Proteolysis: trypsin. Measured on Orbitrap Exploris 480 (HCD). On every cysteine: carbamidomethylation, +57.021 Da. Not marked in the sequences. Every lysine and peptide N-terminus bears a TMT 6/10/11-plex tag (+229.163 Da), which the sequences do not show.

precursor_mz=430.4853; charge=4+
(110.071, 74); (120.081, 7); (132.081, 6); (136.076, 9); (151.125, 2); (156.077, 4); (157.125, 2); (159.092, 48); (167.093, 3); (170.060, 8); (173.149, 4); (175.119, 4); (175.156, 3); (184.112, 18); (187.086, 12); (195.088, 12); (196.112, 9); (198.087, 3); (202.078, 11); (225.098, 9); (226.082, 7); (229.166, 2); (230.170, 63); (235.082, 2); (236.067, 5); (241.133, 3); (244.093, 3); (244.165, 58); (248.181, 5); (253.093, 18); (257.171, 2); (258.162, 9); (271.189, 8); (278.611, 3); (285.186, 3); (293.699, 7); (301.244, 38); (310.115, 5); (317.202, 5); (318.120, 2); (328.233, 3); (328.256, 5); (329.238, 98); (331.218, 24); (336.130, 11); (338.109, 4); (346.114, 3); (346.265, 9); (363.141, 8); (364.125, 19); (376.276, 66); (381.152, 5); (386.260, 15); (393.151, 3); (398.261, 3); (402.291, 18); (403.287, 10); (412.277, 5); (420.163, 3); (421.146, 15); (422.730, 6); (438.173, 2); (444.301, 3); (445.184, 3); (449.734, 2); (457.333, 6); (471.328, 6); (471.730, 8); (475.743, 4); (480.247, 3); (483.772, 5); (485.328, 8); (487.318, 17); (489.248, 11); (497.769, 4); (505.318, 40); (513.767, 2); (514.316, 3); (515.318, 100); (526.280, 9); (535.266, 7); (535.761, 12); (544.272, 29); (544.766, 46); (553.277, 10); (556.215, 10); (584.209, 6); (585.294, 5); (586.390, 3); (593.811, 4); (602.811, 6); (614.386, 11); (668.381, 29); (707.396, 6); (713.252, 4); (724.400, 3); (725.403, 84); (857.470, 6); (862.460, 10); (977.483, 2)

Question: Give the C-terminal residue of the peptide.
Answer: K, that is, lysine.

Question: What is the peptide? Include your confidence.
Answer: VWVQDHGYEK - 0.99

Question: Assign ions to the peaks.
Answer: 515.32: b2 | 329.24: b1 | 725.40: y4 | 110.07: imm(H) | 376.28: y1 | 230.17: whole tag | 159.09: imm(W) | 544.77: y7-NH3^2 | 505.32: y2 | 301.24: a1 | 668.38: y3 | 544.27: y7-H2O^2 | 253.09: int. DH | 487.32: a2 | 195.09: int. HG | 489.25: y6^2 | 614.39: b3 | 553.28: y7^2 | 862.46: y5 | 526.28: b7^2 | 136.08: imm(Y) | 225.10: int. DH-CO | 602.81: y8^2 | 857.47: b5 | 707.40: y4-H2O | 422.73: y5-H2O^2 | 310.12: int. DHG | 381.15: int. QDH | 593.81: y8-H2O^2 | 497.77: b6^2 | 586.39: a3 | 480.25: y6-H2O^2 | 167.09: int. HG-CO | 244.09: int. QD | 438.17: int. QDHG | 977.48: y6

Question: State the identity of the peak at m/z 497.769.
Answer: Ion: b6^2. m/z: 497.769. Corresponds to the first 6 residues (VWVQDH), charge 2+.

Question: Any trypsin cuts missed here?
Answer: Missed sites: 0.

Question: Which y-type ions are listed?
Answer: y1, y2, y3, y4, y5, y6, y7 and y8.

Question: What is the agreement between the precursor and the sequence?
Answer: -4.2 ppm, based on a calculated m/z of 430.4871.